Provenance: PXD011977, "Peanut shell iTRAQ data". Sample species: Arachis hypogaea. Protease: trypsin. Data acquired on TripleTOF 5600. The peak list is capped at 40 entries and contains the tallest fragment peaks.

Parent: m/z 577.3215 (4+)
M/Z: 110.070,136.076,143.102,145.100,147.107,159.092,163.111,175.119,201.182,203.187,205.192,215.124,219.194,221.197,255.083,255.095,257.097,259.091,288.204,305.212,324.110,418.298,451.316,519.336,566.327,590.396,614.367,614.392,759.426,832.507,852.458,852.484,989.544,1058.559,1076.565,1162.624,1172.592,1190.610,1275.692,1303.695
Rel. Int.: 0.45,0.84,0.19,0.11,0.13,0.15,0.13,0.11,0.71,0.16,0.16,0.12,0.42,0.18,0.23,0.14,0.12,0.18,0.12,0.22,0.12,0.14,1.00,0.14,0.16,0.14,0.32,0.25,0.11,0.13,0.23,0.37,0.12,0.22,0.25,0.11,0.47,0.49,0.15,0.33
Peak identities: 451.316: y1; 614.392: y2; 418.298: b1; 519.336: b2; 852.484: b5; 989.544: b6; 1076.565: b7; 1190.610: b8; 1303.695: b9; 1058.559: b7-H2O; 1172.592: b8-H2O; 1162.624: a8; 1275.692: a9; 110.070: H immonium; 136.076: Y immonium; 305.212: intact tag
Sequences that fit:
  [+304.2054]-LTAFDHSNLLFEYK[+304.2054] (99%)
Modified residues: an iTRAQ 8-plex tag on the N-terminus and an iTRAQ 8-plex tag on K14; Elemental formula: C94[13C]14H164N24[15N]2O29; Calculated monoisotopic mass: 2305.2568 Da; Precursor mass error: +0.0 ppm; Intensity explained: 55%; Backbone bonds with an ion: 9 of 13; Observed mass: 2305.257 Da; Residues whose order the peaks leave open: A3-D5, L10-E12